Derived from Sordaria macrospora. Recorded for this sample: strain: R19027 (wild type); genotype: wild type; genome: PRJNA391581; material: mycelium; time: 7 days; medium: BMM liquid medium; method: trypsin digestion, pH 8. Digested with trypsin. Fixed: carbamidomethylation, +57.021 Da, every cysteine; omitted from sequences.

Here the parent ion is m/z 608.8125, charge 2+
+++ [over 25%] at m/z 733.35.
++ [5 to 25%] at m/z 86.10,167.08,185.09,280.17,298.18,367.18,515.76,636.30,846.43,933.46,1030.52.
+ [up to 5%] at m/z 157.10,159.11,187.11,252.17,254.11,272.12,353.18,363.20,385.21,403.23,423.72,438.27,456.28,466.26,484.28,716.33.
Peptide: VSPSLPGSESTR
How sure: very high, 99%
Modified residues: none
Formula: C50H85N15O20
Calculated mass: 1215.6095 Da
Mass error: +0.8 ppm
Peaks accounted for:
m/z 86.10: imm(L/I)
m/z 157.10: internal SP-CO
m/z 159.11: a2
m/z 167.08: internal SP-H2O
m/z 185.09: internal SP
m/z 187.11: b2
m/z 254.11: internal SPS-H2O
m/z 272.12: internal SPS
m/z 280.17: internal PSL-H2O
m/z 298.18: internal PSL
m/z 353.18: b4-H2O
m/z 363.20: y3
m/z 367.18: y7 2+
m/z 385.21: internal SPSL
m/z 423.72: y8 2+
m/z 456.28: a5
m/z 466.26: b5-H2O
m/z 484.28: b5
m/z 515.76: y10 2+
m/z 636.30: y6
m/z 716.33: y7-NH3
m/z 733.35: y7
m/z 846.43: y8
m/z 933.46: y9
m/z 1030.52: y10